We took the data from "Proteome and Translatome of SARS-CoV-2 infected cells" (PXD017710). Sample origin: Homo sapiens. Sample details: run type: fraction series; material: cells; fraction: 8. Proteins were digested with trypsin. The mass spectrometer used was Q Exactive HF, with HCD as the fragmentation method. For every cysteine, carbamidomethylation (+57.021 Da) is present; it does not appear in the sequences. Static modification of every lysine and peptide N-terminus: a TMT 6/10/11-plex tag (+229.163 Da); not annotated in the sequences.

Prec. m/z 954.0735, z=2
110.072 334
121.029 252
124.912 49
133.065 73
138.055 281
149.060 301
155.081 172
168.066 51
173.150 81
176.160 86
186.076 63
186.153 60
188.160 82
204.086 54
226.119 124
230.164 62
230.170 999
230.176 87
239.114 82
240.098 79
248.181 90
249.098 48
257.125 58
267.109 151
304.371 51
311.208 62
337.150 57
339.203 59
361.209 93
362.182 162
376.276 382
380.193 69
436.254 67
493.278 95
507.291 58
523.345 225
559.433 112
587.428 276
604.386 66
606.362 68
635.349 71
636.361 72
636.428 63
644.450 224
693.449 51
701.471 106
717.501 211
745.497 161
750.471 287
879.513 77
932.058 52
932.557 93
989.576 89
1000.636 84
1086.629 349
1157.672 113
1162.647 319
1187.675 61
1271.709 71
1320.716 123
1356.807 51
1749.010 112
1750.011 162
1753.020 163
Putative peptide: KGTPWEGGLFK, 0.99
Molecular formula: C82[13C]12H146N17[15N]3O21
Calculated mass: 1906.1285 Da
Precursor mass error: +2.1 ppm
Matched intensity: 43%
Cleavages seen: 9 of 10
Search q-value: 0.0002
Species: Homo sapiens
Observed mass: 1906.132 Da
Annotation:
110.072 334 none
121.029 252 none
124.912 49 none
133.065 73 none
138.055 281 none
149.060 301 none
155.081 172 none
168.066 51 none
173.150 81 none
176.160 86 none
186.076 63 none
186.153 60 none
188.160 82 none
204.086 54 none
226.119 124 none
230.164 62 none
230.170 999 cleaved tag
230.176 87 none
239.114 82 none
240.098 79 none
248.181 90 none
249.098 48 none
257.125 58 none
267.109 151 none
304.371 51 none
311.208 62 none
337.150 57 none
339.203 59 none
361.209 93 none
362.182 162 none
376.276 382 y1
380.193 69 none
436.254 67 none
493.278 95 none
507.291 58 none
523.345 225 y2
559.433 112 a1
587.428 276 b1
604.386 66 none
606.362 68 none
635.349 71 none
636.361 72 b8++
636.428 63 y3
644.450 224 b2
693.449 51 y4
701.471 106 none
717.501 211 a3
745.497 161 b3
750.471 287 y5
879.513 77 y6
932.058 52 none
932.557 93 none
989.576 89 none
1000.636 84 none
1086.629 349 none
1157.672 113 b6
1162.647 319 y8
1187.675 61 none
1271.709 71 b8
1320.716 123 y10
1356.807 51 none
1749.010 112 none
1750.011 162 none
1753.020 163 none